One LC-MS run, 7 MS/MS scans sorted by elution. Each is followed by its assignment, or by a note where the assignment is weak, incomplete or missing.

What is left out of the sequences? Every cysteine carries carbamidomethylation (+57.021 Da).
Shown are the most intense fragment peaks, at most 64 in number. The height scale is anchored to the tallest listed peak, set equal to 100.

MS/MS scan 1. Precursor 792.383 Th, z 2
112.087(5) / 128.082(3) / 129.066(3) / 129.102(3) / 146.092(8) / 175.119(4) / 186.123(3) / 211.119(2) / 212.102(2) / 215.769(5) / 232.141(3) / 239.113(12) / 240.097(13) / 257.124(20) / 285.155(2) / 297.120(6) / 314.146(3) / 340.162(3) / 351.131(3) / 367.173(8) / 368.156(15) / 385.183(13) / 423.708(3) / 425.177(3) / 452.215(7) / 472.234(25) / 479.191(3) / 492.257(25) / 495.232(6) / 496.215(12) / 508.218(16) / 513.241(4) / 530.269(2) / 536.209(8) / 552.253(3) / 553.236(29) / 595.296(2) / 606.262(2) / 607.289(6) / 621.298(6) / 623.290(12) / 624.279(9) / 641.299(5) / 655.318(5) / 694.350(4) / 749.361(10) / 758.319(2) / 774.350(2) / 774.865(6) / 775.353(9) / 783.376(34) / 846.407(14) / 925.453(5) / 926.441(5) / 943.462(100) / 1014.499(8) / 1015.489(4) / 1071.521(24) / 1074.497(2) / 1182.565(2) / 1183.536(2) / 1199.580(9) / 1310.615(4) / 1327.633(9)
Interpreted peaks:
- y1, 175.12
- y2, 232.14
- y4, 492.26
- y5, 621.30
- y7, 749.36
- y8, 846.41
- y8++, 423.71
- y9, 943.46
- y9++, 472.23
- y10, 1014.50
- y11, 1071.52
- y12, 1199.58
- y13, 1327.63
- b2, 257.12
- b3, 385.18
- b4, 513.24
- b6, 641.30
- y9-H2O, 925.45
- y9-NH3, 926.44
- y13-NH3, 1310.62
- y13-H2O++, 655.32
- b2-H2O, 239.11
- b2-NH3, 240.10
- b3-H2O, 367.17
- b3-NH3, 368.16
- b4-H2O, 495.23
- b4-NH3, 496.22
- b5-H2O, 552.25
- b5-NH3, 553.24
- b6-H2O, 623.29
- b6-NH3, 624.28
- b11-H2O, 1074.50
- precursor-H2O++, 783.38
- int GA, 129.07
- int QQG, 314.15
- int PPGAE, 452.22
- Imm-R-NH3, 112.09
Peptide candidates:
1. QQQQGAPPGAEPYGR, very high
Mods: none; Calculated mass: 1582.7488 Da; Backbone bonds with an ion: 11 of 14

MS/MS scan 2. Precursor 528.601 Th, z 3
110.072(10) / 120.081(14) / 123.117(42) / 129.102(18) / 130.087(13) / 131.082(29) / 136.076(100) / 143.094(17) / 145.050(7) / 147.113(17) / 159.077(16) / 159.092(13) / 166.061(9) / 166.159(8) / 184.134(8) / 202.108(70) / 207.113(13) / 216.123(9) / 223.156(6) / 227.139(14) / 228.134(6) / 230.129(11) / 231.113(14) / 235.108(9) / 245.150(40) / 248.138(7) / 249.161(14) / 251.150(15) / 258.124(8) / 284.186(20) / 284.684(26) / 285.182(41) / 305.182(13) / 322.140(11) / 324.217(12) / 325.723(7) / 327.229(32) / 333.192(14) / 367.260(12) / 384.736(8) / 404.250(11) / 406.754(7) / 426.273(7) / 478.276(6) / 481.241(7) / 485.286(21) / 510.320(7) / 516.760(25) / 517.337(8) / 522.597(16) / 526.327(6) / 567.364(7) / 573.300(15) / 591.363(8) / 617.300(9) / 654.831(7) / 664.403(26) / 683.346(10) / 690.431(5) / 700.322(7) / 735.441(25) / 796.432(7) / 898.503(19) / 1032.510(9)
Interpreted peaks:
- y1, 147.11
- y2, 333.19
- y7++, 481.24
- y8, 1032.51
- y8++, 516.76
- y9++, 573.30
- y10++, 654.83
- y1-H2O, 129.10
- y1-NH3, 130.09
- b2-H2O, 258.12
- b10-H2O++, 617.30
- a2, 248.14
- precursor-H2O+++, 522.60
- Imm-F, 120.08
- Imm-Y, 136.08
- Imm-W, 159.09
Peptide candidates:
1. QFYIAVDREEWK, very high
Mods: none; Calculated mass: 1582.7780 Da; Backbone bonds with an ion: 6 of 11
Likely also present: SAYAFLVGTK (2+, m/z 528.79): b2 159.08, y3 305.18, b3 322.14, y4 404.25, y5 517.34, y6 664.40, y7 735.44, y8 898.50

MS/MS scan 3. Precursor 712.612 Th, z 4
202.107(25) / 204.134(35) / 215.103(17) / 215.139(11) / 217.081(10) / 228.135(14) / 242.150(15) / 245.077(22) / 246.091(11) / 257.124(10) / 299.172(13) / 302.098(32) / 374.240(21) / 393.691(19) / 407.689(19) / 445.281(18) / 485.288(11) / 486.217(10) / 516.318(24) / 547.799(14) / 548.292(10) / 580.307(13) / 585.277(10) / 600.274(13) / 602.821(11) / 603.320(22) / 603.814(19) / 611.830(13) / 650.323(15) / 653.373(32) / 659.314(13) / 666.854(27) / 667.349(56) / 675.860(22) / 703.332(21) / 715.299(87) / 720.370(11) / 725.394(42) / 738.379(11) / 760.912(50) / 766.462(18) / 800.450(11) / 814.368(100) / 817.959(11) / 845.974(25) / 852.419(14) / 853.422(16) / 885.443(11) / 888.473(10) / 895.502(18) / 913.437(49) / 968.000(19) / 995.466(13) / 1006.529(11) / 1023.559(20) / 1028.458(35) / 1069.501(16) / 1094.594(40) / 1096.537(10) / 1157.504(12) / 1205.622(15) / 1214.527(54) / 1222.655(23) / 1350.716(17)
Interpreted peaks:
- y2, 204.13
- y4, 374.24
- y5, 445.28
- y6, 516.32
- y7, 653.37
- y8, 766.46
- y9, 895.50
- y9+++, 299.17
- y10, 1023.56
- y11, 1094.59
- y11++, 547.80
- y12, 1222.66
- y12++, 611.83
- y13, 1350.72
- y13++, 675.86
- y14++, 725.39
- y15++, 760.91
- y17++, 845.97
- y19++, 968.00
- b5, 600.27
- b6, 715.30
- b7, 814.37
- b7++, 407.69
- b8, 913.44
- b9, 1028.46
- b10, 1157.50
- b11, 1214.53
- y10-NH3, 1006.53
- y12-NH3, 1205.62
- y12-H2O++, 602.82
- y12-NH3++, 603.32
- y13-H2O++, 666.85
- y13-NH3++, 667.35
- a8, 885.44
- int DV, 215.10
- int ED-CO, 217.08
- int VQ, 228.14
- int GLA, 242.15
- int ED, 245.08
- int QQ, 257.12
- int DEG, 302.10
Peptide candidates:
1. GERQEDVVDEGLAVQQAQELHAAGIGK, very high
Mods: none; Calculated mass: 2846.4159 Da; Backbone bonds with an ion: 20 of 26

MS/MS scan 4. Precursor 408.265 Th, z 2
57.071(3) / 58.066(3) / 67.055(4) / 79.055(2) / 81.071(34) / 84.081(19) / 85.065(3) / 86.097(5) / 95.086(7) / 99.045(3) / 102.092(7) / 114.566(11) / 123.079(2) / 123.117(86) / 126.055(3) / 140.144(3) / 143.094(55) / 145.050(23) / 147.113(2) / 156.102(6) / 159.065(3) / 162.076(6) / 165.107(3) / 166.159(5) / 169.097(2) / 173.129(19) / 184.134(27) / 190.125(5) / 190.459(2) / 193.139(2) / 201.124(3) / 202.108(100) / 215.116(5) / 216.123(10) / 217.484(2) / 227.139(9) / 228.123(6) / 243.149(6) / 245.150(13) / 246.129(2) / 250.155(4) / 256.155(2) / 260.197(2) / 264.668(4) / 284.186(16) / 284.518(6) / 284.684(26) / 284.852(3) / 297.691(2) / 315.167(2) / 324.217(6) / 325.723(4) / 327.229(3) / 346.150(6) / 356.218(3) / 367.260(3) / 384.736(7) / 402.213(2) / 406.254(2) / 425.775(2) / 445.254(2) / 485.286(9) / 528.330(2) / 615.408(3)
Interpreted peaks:
- y1, 147.11
- y2, 260.20
- y5, 615.41
- b2, 201.12
- y4-NH3++, 243.15
- a2, 173.13
- Imm-K-NH3, 84.08
- Imm-L/I, 86.10
Peptide candidates:
1. SLLEIIK, low
2. SILELIK, very low
3. SLIELLK, very low
The I/L forms fit the peaks equally well.

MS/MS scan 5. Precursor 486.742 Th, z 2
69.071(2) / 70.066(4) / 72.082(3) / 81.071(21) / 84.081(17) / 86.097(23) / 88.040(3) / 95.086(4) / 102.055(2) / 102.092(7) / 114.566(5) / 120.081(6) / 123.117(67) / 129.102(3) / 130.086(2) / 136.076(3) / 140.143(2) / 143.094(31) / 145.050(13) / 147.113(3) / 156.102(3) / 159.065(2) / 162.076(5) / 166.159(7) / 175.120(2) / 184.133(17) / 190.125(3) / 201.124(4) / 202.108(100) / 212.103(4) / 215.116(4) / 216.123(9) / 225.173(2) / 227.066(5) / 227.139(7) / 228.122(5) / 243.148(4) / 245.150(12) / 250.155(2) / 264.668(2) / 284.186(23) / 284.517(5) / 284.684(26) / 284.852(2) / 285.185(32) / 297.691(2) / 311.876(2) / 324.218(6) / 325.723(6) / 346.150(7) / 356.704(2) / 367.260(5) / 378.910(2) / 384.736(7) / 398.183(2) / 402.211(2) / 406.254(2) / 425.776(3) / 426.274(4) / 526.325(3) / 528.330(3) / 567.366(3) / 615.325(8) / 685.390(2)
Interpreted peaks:
- y1, 147.11
- y5, 615.33
- y1-H2O, 129.10
- y1-NH3, 130.09
- y2-NH3, 201.12
- b2-H2O, 227.07
- a1, 102.06
- Imm-P, 70.07
- Imm-K-NH3, 84.08
- Imm-L/I, 86.10
- Imm-D, 88.04
Peptide candidates:
1. (ac)-SDLPNWAK, high
Mods: acetylation on the N-terminus; Calculated mass: 971.4712 Da; Backbone bonds with an ion: 2 of 7

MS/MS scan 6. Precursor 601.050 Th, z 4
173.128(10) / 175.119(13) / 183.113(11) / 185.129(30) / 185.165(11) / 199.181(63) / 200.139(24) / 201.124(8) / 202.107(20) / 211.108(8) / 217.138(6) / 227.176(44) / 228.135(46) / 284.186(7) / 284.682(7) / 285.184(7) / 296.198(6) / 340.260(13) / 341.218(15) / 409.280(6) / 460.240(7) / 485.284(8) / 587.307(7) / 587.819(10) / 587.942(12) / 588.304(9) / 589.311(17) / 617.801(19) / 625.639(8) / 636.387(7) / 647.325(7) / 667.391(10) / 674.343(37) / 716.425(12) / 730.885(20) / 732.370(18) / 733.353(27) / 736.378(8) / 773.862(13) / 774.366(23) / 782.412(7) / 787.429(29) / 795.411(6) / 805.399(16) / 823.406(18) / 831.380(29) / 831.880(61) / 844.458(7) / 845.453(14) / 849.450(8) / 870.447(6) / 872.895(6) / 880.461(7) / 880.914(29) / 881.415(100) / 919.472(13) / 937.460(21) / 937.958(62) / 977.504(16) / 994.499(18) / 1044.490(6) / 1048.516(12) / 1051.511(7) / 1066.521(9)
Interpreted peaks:
- y5, 636.39
- y7, 880.46
- y9, 1066.52
- y11++, 647.33
- y13++, 733.35
- b5, 589.31
- b6, 736.38
- b7, 823.41
- y9-H2O, 1048.52
- b7-H2O, 805.40
- b8-NH3, 919.47
- b8-NH3++, 460.24
Peptide candidates:
1. GRVFEFSLGDLNADEDLGYRK, high
Mods: none; Calculated mass: 2400.1710 Da; Backbone bonds with an ion: 8 of 20

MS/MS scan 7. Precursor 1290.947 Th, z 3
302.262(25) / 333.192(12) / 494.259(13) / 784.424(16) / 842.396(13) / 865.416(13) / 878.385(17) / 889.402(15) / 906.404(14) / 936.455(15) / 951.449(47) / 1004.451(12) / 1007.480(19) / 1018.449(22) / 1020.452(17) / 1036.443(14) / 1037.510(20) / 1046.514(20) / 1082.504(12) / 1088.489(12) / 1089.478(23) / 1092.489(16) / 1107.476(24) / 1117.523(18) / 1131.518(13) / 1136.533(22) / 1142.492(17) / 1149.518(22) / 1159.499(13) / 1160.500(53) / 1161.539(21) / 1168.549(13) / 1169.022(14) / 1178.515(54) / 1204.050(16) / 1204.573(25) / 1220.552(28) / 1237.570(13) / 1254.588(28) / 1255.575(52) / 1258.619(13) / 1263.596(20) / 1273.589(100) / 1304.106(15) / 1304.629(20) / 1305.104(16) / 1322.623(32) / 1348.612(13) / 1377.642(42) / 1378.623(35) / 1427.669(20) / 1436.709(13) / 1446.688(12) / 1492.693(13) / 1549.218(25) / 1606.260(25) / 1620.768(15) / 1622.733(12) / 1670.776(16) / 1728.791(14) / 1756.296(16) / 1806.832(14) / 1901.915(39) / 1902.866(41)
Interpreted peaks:
- y7, 784.42
- y9, 1046.51
- y10, 1161.54
- y17, 1901.92
- y17++, 951.45
- y19++, 1082.50
- y21++, 1168.55
- y22++, 1204.05
- y23++, 1254.59
- y24++, 1304.11
- y25++, 1377.64
- y28++, 1549.22
- y32++, 1756.30
- b10, 1117.52
- y6-H2O++, 333.19
- b13-H2O, 1446.69
- b32-H2O++, 1728.79
Peptide candidates:
1. FLVGDEIDEVFVTATAFDPEAKEADDFDTANTHLK, high
Mods: none; Calculated mass: 3869.8160 Da; Backbone bonds with an ion: 12 of 34

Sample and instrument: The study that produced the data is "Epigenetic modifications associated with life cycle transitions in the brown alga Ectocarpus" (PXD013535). The sample was obtained from Ectocarpus siliculosus. Sample details: strain: Ec32; material: histones from isolated nuclei; extract: acid-extracted histones, SDS-PAGE gel band, protease digest. Peptides were produced with trypsin as the protease. Mass spectrometer: Q Exactive HF-X. Fragmentation method: HCD.